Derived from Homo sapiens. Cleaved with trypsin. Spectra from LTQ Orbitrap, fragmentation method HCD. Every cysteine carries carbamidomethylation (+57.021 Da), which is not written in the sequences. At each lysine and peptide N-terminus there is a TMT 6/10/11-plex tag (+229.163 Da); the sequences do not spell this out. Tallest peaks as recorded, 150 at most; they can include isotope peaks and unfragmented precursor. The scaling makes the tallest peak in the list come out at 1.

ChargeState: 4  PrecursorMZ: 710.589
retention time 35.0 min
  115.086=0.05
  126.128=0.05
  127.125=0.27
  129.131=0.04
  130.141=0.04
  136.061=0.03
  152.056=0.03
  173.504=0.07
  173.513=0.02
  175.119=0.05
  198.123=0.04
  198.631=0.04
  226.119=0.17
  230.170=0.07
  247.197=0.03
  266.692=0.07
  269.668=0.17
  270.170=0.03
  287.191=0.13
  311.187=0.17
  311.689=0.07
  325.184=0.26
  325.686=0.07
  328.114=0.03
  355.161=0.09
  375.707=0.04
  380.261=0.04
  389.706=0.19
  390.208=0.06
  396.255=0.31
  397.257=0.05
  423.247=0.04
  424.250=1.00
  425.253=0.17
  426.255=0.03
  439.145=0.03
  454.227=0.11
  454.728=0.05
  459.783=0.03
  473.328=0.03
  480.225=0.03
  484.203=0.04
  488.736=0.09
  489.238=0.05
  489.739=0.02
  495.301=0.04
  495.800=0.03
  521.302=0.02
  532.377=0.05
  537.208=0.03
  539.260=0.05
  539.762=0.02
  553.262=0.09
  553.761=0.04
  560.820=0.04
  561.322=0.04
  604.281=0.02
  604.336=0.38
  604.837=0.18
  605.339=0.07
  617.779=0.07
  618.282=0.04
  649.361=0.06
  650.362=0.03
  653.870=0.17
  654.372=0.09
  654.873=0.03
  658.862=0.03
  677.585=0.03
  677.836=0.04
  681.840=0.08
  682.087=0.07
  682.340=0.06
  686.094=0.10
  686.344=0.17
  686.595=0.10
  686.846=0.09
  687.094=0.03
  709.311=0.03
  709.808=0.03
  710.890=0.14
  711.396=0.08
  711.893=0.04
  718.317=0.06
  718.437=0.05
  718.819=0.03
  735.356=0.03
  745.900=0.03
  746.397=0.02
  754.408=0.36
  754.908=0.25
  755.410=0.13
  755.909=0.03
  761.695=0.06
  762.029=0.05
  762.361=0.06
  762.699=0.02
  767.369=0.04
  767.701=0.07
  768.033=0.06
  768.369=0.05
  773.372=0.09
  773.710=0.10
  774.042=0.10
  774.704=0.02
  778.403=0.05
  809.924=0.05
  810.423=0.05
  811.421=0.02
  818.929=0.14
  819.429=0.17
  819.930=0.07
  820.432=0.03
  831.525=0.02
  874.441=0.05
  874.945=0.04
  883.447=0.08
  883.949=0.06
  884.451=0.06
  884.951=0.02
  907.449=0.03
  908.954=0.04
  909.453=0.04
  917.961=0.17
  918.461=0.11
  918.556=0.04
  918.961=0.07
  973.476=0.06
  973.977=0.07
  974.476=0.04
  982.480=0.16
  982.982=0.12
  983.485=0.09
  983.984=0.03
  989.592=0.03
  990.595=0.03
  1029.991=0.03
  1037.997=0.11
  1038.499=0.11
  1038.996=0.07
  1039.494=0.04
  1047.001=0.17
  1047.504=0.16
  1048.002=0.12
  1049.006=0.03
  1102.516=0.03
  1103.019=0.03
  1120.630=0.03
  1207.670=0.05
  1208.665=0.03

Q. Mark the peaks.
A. 175.12 is y1; 532.38 is y2; 266.69 is y2^2+; 718.44 is y4; 831.53 is y5; 918.56 is y6; 459.78 is y6^2+; 989.59 is y7; 495.30 is y7^2+; 1120.63 is y8; 560.82 is y8^2+; 1207.67 is y9; 604.34 is y9^2+; 653.87 is y10^2+; 754.41 is y12^2+; 818.93 is y13^2+; 883.45 is y14^2+; 287.19 is b1; 424.25 is b2; 521.30 is b3; 649.36 is b4; 325.18 is b4^2+; 778.40 is b5; 389.71 is b5^2+; 907.45 is b6; 454.23 is b6^2+; 745.90 is y12-NH3^2+; 809.92 is y13-H2O^2+; 874.44 is y14-H2O^2+; 917.96 is y15-H3PO4^2+; 982.48 is y16-H3PO4^2+; 1047.00 is y17-H3PO4^2+; 488.74 is b7-H3PO4^2+; 553.26 is b8-H3PO4^2+; 617.78 is b9-H3PO4^2+; 718.32 is b11-H3PO4^2+; 396.26 is a2; 686.09 is precursor-H3PO4^4+; 198.12 is int PQ-CO; 226.12 is int PQ; 355.16 is int PQE; 484.20 is int PQEE; 230.17 is whole tag; 126.13 is reporter; 127.13 is reporter; 129.13 is reporter; 130.14 is reporter; 325.69 is b4^2+ M+1; 390.21 is b5^2+ M+1; 397.26 is a2 M+1; 425.25 is b2 M+1; 426.26 is b2 M+2; 454.73 is b6^2+ M+1; 489.24 is b7-H3PO4^2+ M+1; 489.74 is b7-H3PO4^2+ M+2; 495.80 is y7^2+ M+1; 553.76 is b8-H3PO4^2+ M+1; 561.32 is y8^2+ M+1; 604.84 is y9^2+ M+1; 605.34 is y9^2+ M+2; 618.28 is b9-H3PO4^2+ M+1; 650.36 is b4 M+1; 654.37 is y10^2+ M+1; 654.87 is y10^2+ M+2; 686.34 is precursor-H3PO4^4+ M+1; 686.60 is precursor-H3PO4^4+ M+2; 686.85 is precursor-H3PO4^4+ M+3; 718.82 is b11-H3PO4^2+ M+1; 746.40 is y12-NH3^2+ M+1; 754.91 is y12^2+ M+1; 755.41 is y12^2+ M+2; 755.91 is y12^2+ M+3; 810.42 is y13-H2O^2+ M+1; 819.43 is y13^2+ M+1; 819.93 is y13^2+ M+2; 820.43 is y13^2+ M+3; 874.95 is y14-H2O^2+ M+1; 883.95 is y14^2+ M+1; 884.45 is y14^2+ M+2; 884.95 is y14^2+ M+3; 918.46 is y15-H3PO4^2+ M+1; 918.96 is y15-H3PO4^2+ M+2; 982.98 is y16-H3PO4^2+ M+1; 983.49 is y16-H3PO4^2+ M+2; 983.98 is y16-H3PO4^2+ M+3; 990.60 is y7 M+1; 1047.50 is y17-H3PO4^2+ M+1; 1048.00 is y17-H3PO4^2+ M+2; 1208.67 is y9 M+1

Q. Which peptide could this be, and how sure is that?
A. GHPQEES[+79.9663]EESNVSMASLGEKR
Certainty: 99%
Alternative assignments: nothing close